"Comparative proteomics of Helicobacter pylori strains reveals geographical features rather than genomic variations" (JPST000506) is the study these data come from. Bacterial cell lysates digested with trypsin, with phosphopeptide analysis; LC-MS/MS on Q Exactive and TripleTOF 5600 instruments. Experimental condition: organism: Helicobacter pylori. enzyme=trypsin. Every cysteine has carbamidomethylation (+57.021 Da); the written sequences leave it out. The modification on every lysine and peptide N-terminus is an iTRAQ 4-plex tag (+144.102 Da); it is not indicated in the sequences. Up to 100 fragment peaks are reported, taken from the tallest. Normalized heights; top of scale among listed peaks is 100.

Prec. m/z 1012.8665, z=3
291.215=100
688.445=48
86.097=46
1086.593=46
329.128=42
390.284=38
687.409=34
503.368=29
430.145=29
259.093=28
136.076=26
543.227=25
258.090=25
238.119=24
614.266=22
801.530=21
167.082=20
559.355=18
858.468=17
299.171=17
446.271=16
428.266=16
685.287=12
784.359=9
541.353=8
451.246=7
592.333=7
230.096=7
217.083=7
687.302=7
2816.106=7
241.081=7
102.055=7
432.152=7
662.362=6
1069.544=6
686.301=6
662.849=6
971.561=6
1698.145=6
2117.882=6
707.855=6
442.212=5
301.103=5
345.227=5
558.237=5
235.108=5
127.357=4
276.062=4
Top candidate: TVTLQGNLDPCALYASEEEIGQLVK [confident]
Mods: only the fixed ones; Elemental formula: C127[13C]6H218N32[15N]2O44S; Theoretical neutral mass: 3035.5729 Da; Cleavages seen: 12 of 24; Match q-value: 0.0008; Neutral mass: 3035.578 Da; Order not shown by the fragments: T1-V2, G6-N7, P10-E19, G21-Q22
Marked peaks:
291.215,y1 +K
390.284,y2 +V
503.368,y3 +L
688.445,y5 +GQ
801.530,y6 +I
345.227,b2 +TV
446.271,b3 +T
559.355,b4 +L
687.409,b5 +Q
858.468,b7 +GN
971.561,b8 +L
1086.593,b9 +D
428.266,b3-H2O
541.353,b4-H2O
1069.544,b9-NH3
217.083,internal-SE
230.096,internal-PC-CO
235.108,internal-YA
241.081,internal-EE-H2O
258.090,internal-PC
259.093,internal-EE
299.171,internal-LQG
329.128,internal-PCA
442.212,internal-PCAL
86.097,imm(L/I)
102.055,imm(E)
136.076,imm(Y)